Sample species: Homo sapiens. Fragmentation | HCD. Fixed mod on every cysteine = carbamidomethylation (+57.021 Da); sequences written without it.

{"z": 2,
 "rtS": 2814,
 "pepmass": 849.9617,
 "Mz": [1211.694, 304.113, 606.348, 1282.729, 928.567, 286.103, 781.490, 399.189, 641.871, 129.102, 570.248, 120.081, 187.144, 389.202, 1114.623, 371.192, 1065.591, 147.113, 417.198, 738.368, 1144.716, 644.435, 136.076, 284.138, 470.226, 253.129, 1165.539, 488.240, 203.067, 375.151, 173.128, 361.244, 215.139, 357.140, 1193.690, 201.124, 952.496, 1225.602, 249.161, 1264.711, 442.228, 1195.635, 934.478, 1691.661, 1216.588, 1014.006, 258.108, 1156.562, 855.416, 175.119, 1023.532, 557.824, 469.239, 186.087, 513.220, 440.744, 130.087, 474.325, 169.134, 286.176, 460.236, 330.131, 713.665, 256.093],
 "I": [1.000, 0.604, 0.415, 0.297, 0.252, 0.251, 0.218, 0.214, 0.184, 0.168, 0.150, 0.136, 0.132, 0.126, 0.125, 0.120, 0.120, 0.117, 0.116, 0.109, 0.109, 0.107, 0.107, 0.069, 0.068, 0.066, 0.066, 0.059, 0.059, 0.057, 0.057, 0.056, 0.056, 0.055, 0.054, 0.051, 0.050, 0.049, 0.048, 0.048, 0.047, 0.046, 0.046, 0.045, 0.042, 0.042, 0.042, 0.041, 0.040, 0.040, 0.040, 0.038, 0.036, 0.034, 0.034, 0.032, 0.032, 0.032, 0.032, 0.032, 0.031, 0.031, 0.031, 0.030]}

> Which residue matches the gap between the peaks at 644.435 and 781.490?
A difference of 137.055 is observed; it matches histidine (H), residue mass 137.059.

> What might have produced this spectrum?
SDTIAPWFHGILTLK
Estimated confidence: very high, 99%
Competing matches: none found

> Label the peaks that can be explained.
imm F (120.081); y1-H2O (129.102); y1-NH3 (130.087); y1 (147.113); int(TI-CO) (187.144); b2 (203.067); int(TI) (215.139); int(PW) (284.138); b3-H2O (286.103); int(TIA) (286.176); b3 (304.113); y3 (361.244); a4 (389.202); b4-H2O (399.189); b4 (417.198); b5-H2O (470.226); y4 (474.325); b5 (488.240); y9^2 (557.824); y10^2 (606.348); y11^2 (641.871); y6 (644.435); int(PWFHGI) (738.368); y7 (781.490); y8 (928.567); y10-H2O (1193.690); y10 (1211.694); b11 (1225.602); y11-H2O (1264.711); y11 (1282.729)

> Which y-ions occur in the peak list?
y1, y3, y4, y6, y7, y8, y9, y10 and y11.

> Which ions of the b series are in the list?
b2, b3, b4, b5 and b11.

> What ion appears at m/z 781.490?
Peak m/z 781.490 -> y7: the last 7 residues (HGILTLK), charge 1+.

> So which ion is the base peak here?
Assignment for m/z 1211.694: y10, i.e. the last 10 residues (PWFHGILTLK), charge 1+.